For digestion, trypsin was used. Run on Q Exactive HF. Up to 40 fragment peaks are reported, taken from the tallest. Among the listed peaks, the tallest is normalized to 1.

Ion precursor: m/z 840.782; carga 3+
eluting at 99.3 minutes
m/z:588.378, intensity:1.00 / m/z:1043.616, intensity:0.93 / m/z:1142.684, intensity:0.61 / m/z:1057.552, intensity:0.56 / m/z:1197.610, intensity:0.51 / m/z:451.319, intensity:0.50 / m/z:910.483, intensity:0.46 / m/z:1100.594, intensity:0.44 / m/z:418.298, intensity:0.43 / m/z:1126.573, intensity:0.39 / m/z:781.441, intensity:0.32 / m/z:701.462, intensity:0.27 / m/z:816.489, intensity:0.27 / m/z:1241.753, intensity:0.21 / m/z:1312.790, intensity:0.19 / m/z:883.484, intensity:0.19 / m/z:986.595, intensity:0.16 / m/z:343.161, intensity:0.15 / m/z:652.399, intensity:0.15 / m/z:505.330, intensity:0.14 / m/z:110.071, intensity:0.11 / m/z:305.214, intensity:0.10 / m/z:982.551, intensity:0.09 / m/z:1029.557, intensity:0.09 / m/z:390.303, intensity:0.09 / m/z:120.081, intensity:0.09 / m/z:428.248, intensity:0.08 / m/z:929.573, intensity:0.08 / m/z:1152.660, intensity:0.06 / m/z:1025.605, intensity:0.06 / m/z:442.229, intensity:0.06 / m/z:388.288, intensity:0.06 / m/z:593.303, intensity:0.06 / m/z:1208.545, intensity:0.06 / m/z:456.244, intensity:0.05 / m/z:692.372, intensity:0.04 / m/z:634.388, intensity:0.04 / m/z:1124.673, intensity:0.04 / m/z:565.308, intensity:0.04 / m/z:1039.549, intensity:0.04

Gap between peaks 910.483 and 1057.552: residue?
The match is phenylalanine (F): gap 147.069, residue mass 147.068.

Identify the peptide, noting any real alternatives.
1. [+304.2071]-ISFEEFC[+47.9847]AVVGGLDIHK[+304.2071] [probable, 90%]

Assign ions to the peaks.
110.07 H immonium
120.08 F immonium
305.21 whole tag
343.16 internal GGLD
390.30 a1
418.30 b1
451.32 y1
505.33 b2
588.38 y2
634.39 b3-H2O
652.40 b3
701.46 y3
781.44 b4
816.49 y4
910.48 b5
929.57 y5
986.60 y6
1025.61 y7-H2O
1029.56 a6
1039.55 b6-H2O
1043.62 y7
1057.55 b6
1124.67 y8-H2O
1142.68 y8
1208.55 b7
1241.75 y9
1312.79 y10